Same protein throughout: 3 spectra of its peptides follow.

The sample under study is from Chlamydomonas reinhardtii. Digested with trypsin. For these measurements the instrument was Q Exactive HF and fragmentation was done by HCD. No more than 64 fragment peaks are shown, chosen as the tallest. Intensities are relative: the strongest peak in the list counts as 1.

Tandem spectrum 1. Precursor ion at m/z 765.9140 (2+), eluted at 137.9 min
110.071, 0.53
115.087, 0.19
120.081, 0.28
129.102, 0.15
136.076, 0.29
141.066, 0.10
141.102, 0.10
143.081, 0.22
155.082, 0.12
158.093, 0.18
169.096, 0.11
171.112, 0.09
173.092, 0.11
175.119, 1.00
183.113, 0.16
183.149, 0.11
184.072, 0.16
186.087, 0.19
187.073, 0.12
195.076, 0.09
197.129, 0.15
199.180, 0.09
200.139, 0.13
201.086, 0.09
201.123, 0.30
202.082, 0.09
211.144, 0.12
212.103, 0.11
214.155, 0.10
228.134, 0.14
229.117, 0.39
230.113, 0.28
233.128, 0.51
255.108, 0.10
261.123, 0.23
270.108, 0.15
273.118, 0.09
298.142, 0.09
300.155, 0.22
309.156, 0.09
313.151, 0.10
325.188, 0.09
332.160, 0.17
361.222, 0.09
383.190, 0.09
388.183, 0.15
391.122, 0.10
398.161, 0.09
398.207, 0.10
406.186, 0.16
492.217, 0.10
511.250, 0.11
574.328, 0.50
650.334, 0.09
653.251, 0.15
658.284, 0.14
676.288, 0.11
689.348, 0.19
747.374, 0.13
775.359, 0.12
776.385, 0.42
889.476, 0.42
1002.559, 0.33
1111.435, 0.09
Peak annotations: 175.119 y1 +R, 574.328 y5, 689.348 y6 +D, 776.385 y7 +S, 889.476 y8 +L, 1002.559 y9 +L, 229.117 b2 +LD, 300.155 b3 +A, 158.093 y1-17, 383.190 b4-18, 511.250 b5-18, 201.123 a2
Top hit: LDATQLLSDTANLR [0.99]

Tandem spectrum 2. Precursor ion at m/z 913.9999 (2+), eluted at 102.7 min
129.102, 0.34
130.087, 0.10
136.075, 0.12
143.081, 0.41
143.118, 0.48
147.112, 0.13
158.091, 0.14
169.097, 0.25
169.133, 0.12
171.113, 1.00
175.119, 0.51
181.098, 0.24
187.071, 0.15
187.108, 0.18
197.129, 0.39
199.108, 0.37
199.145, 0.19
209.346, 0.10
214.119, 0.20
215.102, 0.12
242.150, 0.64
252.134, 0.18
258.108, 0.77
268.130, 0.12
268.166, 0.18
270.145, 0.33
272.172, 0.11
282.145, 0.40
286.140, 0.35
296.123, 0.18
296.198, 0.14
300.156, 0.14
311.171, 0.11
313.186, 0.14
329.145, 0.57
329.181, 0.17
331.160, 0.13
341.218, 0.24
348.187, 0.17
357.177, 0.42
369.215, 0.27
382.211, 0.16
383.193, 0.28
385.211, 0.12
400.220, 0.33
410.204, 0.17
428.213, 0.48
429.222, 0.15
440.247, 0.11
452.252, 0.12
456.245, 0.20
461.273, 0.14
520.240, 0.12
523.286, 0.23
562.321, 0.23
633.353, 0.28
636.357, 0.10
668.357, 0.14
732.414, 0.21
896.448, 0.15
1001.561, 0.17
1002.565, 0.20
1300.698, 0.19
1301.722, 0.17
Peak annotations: 147.112 y1 +K, 348.187 y3 +NS, 461.273 y4 +L, 562.321 y5 +T, 633.353 y6 +A, 732.414 y7 +V, 1001.561 y10 +PTA, 1300.698 y13 +PTT, 171.113 b2 +VA, 242.150 b3 +A, 313.186 b4 +A, 428.213 b5 +D, 129.102 y1-18, 130.087 y1-17, 331.160 y3-17, 410.204 b5-18, 143.118 a2, 400.220 a5, 214.119 int(AAA), 252.134 int(PTA-18), 258.108 int(AAD), 270.145 int(PTA), 282.145 int(PTT-18), 286.140 int(ADV), 300.156 int(PTT), 311.171 int(TLN-18), 329.145 int(AAAD), 329.181 int(TLN), 357.177 int(AADV), 369.215 int(PTAV), 383.193 int(ADVP), 440.247 int(PTAVA), 1002.565 y10 isotope
Top hit: VAAADVPTTPTAVATLNSK [0.99]

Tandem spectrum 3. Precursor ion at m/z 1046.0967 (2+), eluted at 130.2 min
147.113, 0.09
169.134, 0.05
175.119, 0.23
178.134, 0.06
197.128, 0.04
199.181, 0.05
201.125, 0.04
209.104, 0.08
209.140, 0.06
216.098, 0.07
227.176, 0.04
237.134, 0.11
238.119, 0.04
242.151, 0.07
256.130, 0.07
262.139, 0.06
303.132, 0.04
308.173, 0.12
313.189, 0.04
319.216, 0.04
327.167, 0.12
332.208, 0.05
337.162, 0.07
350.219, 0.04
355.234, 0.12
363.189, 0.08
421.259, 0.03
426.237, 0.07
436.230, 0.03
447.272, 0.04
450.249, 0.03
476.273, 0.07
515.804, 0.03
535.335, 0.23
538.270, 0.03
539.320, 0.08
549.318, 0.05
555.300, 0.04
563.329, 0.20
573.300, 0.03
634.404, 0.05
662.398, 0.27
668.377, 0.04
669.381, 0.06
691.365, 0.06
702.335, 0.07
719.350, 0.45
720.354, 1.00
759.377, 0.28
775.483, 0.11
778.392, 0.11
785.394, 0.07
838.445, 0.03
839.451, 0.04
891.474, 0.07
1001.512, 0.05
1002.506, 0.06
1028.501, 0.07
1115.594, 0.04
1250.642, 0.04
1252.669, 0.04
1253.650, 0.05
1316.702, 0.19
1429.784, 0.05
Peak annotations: 147.113 y1 +K, 262.139 y2 +D, 363.189 y3 +T, 476.273 y4 +L, 691.365 y6 +SQ, 778.392 y7 +S, 891.474 y8 +L, 1316.702 y13, 1429.784 y14 +I, 227.176 b2 +IL, 355.234 b3 +Q, 563.329 b5 +AH, 662.398 b6 +V, 775.483 b7 +I, 515.804 b10^2 +PSA, 1115.594 y11-17, 199.181 a2, 535.335 a5, 634.404 a6, 238.119 int(PSA-18), 242.151 int(AAV), 256.130 int(PSA), 303.132 int(SSQ), 308.173 int(AHV), 313.189 int(LQA), 327.167 int(PSAA), 337.162 int(QAH), 350.219 int(HVI), 421.259 int(AHVI), 426.237 int(PSAAV), 436.230 int(QAHV), 447.272 int(HVIP), 450.249 int(LQAH), 539.320 int(PSAAVL)
Top hit: ILQAHVIPSAAVLSSQLTDK [0.99]

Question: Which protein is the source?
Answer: FAS1 domain-containing protein (CHLRE_12g492600v5, A8JDR9).

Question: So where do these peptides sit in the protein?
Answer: VAAADVPTTPTAVATLNSK (245-263), LDATQLLSDTANLR (377-390), ILQAHVIPSAAVLSSQLTDK (392-411).

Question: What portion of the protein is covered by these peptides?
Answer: The sequence coverage is 53 of 521 residues, equal to 10%.